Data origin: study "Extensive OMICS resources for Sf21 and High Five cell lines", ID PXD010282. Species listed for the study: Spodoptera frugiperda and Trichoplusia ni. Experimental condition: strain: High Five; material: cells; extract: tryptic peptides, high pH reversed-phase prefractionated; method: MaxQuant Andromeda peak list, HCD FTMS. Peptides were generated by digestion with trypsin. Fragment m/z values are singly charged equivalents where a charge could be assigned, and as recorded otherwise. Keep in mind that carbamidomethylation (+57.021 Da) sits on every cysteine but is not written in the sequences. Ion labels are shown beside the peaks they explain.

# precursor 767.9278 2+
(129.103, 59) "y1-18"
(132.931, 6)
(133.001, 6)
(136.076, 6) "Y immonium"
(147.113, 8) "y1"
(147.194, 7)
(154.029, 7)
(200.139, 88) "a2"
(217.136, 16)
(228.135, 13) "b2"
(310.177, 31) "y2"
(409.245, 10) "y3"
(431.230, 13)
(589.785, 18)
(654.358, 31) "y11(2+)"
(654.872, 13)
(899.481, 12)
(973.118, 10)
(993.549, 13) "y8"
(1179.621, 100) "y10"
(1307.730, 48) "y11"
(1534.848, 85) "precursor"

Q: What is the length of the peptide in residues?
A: The peptide is 13 residues long.

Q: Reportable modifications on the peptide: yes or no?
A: No modification to report.

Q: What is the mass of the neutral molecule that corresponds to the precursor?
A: Neutral mass = 2 × (m/z − 1.00728) = 1533.841 Da.

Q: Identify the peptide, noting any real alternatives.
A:
1) NIKGEEVKLDVYK: 0.99

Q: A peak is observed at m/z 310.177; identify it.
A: The peak at m/z 310.177 is the ion y2, which here means the last 2 residues (YK), charge 1+.

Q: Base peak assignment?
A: The ion observed at m/z 1179.621 is y10. It represents the last 10 residues (GEEVKLDVYK), charge 1+.

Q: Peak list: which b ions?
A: b2.

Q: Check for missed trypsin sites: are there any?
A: Cleavage was missed after K3 and K8, for a total of 2.